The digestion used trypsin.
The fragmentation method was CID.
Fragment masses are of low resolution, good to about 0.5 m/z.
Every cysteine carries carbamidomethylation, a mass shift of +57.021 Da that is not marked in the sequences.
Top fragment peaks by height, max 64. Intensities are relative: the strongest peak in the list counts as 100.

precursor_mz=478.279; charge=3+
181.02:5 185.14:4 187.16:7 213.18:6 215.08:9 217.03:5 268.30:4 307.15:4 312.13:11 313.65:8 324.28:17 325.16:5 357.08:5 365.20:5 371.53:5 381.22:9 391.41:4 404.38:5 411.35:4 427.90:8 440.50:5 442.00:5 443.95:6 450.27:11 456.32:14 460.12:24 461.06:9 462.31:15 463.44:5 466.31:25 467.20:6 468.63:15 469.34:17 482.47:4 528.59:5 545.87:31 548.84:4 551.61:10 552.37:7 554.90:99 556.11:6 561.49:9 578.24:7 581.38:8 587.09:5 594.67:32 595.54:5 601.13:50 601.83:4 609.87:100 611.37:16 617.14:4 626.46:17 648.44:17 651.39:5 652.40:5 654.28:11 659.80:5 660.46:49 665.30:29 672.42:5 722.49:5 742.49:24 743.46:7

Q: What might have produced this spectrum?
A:
  LTQLSEISVAHVK[Label:13C(6)15N(2)] | 99%

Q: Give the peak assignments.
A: 187.16 (a(2)); 215.08 (b(2)); 381.22 (y(7)++); 391.41 (y(3)); 456.32 (b(4)); 462.31 (y(4)); 463.44 (y(4) isotope); 545.87 (y(10)++); 561.49 (y(5)); 609.87 (y(11)++); 648.44 (y(6)); 660.46 (y(12)++); 672.42 (b(6))

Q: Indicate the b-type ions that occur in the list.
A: b2, b4 and b6.